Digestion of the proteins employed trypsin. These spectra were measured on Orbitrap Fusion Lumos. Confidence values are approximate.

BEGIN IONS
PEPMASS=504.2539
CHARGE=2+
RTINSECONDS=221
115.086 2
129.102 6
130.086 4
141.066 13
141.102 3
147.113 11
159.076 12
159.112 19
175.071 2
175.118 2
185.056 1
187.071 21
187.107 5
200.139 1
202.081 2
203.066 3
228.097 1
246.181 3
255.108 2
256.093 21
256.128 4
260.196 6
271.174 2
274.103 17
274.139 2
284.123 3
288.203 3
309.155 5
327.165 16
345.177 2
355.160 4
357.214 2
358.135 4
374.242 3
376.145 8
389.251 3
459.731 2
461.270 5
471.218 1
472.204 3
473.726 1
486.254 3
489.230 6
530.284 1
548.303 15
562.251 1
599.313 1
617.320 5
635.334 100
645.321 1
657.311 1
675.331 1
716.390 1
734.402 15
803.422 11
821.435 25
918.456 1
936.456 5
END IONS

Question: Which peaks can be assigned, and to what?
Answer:
129.102 y1-H2O+
130.086 y1-NH3+
147.113 y1+
159.076 a2+
159.112 SV-CO internal
175.071 SS internal
185.056 DS-H2O internal
187.071 b2+
187.107 SV internal
202.081 SN internal
203.066 DS internal
256.093 b3-H2O+
256.128 SVS-H2O internal
260.196 y2+
274.103 b3+
274.139 SVS internal
355.160 b4-H2O+
357.214 y3-NH3+
374.242 y3+
376.145 SSSN internal
459.731 y9-H2O++
461.270 y4+
548.303 y5+
617.320 y6-H2O+
635.334 y6+
716.390 y7-H2O+
734.402 y7+
803.422 y8-H2O+
821.435 y8+
918.456 y9-H2O+
936.456 y9+

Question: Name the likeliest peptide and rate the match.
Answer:
1. ADSVSSSNIK	99%

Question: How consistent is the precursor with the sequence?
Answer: A theoretical m/z of 504.2538 puts the error at +0.1 ppm.

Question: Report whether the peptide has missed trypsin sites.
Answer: Zero.